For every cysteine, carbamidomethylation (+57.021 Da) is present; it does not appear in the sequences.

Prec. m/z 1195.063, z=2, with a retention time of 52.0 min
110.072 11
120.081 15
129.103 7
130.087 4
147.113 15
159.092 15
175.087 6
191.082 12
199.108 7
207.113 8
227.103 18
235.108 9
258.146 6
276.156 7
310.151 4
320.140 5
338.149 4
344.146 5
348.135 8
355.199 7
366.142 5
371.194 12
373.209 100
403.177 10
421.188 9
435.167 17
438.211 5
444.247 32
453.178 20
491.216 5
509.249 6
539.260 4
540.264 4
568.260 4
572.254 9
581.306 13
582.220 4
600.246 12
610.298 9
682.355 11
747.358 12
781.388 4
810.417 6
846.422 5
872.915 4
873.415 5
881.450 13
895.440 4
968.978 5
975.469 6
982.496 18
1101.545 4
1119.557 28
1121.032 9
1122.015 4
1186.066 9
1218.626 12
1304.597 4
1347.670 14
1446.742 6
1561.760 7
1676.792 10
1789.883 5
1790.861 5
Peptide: FSW(+31.99)FIDDVEVHTAQTHAPEK - strong, 90%
Chemical formula: C108H153N27O35 | Theoretical neutral mass: 2388.1022 Da | Share of listed intensity explained: 77% | Bonds covered: 18 of 19 | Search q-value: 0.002 | Observed mass: 2388.111 Da | Stretches of unproven order: F1-S2
Ion assignments:
110.072 11 Imm-H
120.081 15 Imm-F
129.103 7 y1-H2O
130.087 4 y1-NH3
147.113 15 y1
159.092 15 Imm-W
175.087 6 n/a
191.082 12 n/a
199.108 7 int. PE-CO
207.113 8 a2
227.103 18 int. PE
235.108 9 b2
258.146 6 y2-H2O
276.156 7 y2
310.151 4 int. HTA
320.140 5 n/a
338.149 4 n/a
344.146 5 int. IDD
348.135 8 n/a
355.199 7 y3-H2O
366.142 5 n/a
371.194 12 n/a
373.209 100 y3
403.177 10 n/a
421.188 9 n/a
435.167 17 b3-H2O
438.211 5 int. HTAQ
444.247 32 y4
453.178 20 b3
491.216 5 int. FIDD
509.249 6 n/a
539.260 4 n/a
540.264 4 n/a
568.260 4 n/a
572.254 9 a4
581.306 13 y5
582.220 4 n/a
600.246 12 b4
610.298 9 n/a
682.355 11 y6
747.358 12 n/a
781.388 4 y14(2+)
810.417 6 y7
846.422 5 n/a
872.915 4 n/a
873.415 5 n/a
881.450 13 y8
895.440 4 y16(2+)
968.978 5 y17(2+)
975.469 6 n/a
982.496 18 y9
1101.545 4 y10-H2O
1119.557 28 y10
1121.032 9 n/a
1122.015 4 b19(2+)
1186.066 9 p-H2O(2+)
1218.626 12 y11
1304.597 4 n/a
1347.670 14 y12
1446.742 6 y13
1561.760 7 y14
1676.792 10 y15
1789.883 5 y16
1790.861 5 n/a

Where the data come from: Derived from Homo sapiens. Digestion: trypsin. Spectra were acquired by HCD fragmentation; the instrument was Q Exactive.